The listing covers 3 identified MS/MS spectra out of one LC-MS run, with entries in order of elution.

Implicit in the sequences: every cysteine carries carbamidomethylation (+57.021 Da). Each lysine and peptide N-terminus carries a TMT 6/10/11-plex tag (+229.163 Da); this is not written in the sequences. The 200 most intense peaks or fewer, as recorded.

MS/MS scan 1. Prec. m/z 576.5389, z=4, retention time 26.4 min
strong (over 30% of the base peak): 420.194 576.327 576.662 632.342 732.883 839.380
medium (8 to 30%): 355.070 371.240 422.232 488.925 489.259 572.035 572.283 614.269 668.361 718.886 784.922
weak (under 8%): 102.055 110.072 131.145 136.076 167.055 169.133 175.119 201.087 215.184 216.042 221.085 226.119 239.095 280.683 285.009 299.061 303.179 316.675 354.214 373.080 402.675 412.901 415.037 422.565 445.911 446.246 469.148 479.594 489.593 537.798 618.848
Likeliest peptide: RMDERPIHAEPQY[Phospho]PVR
ID confidence: 90%
Formula: C94[13C]4H157N29[15N]O30PS | Monoisotopic mass: 2302.1245 Da | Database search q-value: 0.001 | Taxon: Homo sapiens | Observed mass: 2302.126 Da
Marked peaks:
175.12: y(1)
371.24: y(3)
614.27: y(4)
839.38: y(6)
420.19: y(6)(2+)
632.34: b(3)
316.68: b(3)(2+)
422.23: b(8)(3+)
668.36: b(9)(2+)
445.91: b(9)(3+)
732.88: b(10)(2+)
488.93: b(10)(3+)
354.21: y(3)-NH3
572.04: prec-H2O(4+)
572.28: prec-NH3(4+)
201.09: internal-AE
226.12: internal-PQ
469.15: internal-PQY[Phospho]
102.06: immonium E
110.07: immonium H
136.08: immonium Y
216.04: immonium Y(ph)
131.15: reporter
422.57: b(8)(3+)+i
446.25: b(9)(3+)+i
489.26: b(10)(3+)+i
489.59: b(10)(3+)+2i

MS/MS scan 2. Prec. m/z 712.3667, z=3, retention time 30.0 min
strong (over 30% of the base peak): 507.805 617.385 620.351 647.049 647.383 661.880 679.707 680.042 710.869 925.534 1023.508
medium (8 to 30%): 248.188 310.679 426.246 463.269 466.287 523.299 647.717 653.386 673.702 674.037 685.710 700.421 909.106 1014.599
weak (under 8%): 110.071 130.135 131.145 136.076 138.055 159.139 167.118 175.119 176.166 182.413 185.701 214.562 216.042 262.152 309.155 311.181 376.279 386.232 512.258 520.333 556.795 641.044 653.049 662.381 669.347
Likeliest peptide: AKGSET[Phospho]PGAT[Phospho]PGSK
ID confidence: 95%
Alternatives: AKGS[Phospho]ETPGAT[Phospho]PGSK (5%)
Localization is not certain.
Formula: C77[13C]12H152N19[15N]3O33P2 | Monoisotopic mass: 2134.0681 Da | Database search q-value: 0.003 | Taxon: Homo sapiens | Observed mass: 2134.078 Da
Marked peaks, assuming the first:
376.28: y(1)
520.33: y(3)
617.39: y(4)
1023.51: y(8)
512.26: y(8)(2+)
466.29: b(5)(2+)
556.80: b(6)(2+)
669.35: b(9)(2+)
700.42: y(5)-H3PO4
386.23: y(6)-H3PO4(2+)
925.53: y(8)-H3PO4
463.27: y(8)-H3PO4(2+)
1014.60: b(6)-H3PO4
507.81: b(6)-H3PO4(2+)
679.71: prec-H3PO4(3+)
130.14: reporter
131.15: reporter
680.04: prec-H3PO4(3+)+i

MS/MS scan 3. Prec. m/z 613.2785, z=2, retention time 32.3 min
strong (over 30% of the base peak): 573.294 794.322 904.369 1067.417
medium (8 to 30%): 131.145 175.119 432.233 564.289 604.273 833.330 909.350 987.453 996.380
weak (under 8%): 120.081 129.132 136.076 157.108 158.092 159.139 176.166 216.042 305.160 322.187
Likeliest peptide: SDSY[Phospho]AAFR
ID confidence: 99%
Formula: C48[13C]4H78N12[15N]O19P | Monoisotopic mass: 1224.5379 Da | Taxon: Homo sapiens | Observed mass: 1224.542 Da
Marked peaks:
175.12: y(1)
322.19: y(2)
794.32: y(6)
909.35: y(7)
432.23: b(2)
833.33: b(5)
904.37: b(6)
157.11: y(1)-H2O
158.09: y(1)-NH3
305.16: y(2)-NH3
564.29: prec-H3PO4(2+)
604.27: prec-H2O(2+)
120.08: immonium F
136.08: immonium Y
216.04: immonium Y(ph)
129.13: reporter
131.15: reporter

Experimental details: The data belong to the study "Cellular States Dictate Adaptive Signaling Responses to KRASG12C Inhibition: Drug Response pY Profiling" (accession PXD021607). The origin of the sample is Homo sapiens. Conditions of this sample: material: KRAS G12C lung cancer cell lines; genotype: KRAS G12C; extract: phosphotyrosine peptide enrichment (anti-pY-1000 and IMAC). The sample was digested using trypsin. The data come from Q Exactive.